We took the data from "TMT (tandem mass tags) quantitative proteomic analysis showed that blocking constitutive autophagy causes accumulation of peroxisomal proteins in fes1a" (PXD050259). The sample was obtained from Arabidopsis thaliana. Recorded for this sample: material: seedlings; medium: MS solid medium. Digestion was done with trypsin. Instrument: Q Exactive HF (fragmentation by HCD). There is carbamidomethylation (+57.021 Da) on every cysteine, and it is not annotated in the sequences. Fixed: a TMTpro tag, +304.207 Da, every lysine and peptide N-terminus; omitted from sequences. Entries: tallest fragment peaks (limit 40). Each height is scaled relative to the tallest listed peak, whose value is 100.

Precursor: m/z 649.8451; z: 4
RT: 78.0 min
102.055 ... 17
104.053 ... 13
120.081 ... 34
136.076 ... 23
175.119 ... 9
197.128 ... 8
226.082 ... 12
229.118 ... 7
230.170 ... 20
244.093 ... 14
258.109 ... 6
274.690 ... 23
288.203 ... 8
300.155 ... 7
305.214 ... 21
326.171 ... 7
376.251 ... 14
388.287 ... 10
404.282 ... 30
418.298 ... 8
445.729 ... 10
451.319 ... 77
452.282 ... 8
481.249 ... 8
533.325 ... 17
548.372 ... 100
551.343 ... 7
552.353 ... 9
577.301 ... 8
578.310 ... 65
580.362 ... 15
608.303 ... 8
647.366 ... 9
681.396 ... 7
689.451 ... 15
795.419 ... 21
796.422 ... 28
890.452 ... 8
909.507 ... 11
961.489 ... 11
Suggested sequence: VENQDAIDAAMVGMLADPK
Probability correct: 90%
Alternative assignments: none in contention
Modified residues: only the fixed ones | Chemical formula: C99[13C]14H188N24[15N]4O36S2 | Calculated monoisotopic mass: 2595.3534 Da | Share of listed intensity explained: 46% | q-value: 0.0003
Peak assignments:
548.372: y2
451.319: y1
404.282: b1
274.690: y2^2
305.214: tag ion
533.325: b2
102.055: immonium E
104.053: immonium M
961.489: b6
647.366: b3
890.452: b5
300.155: int DAI
258.109: int DAA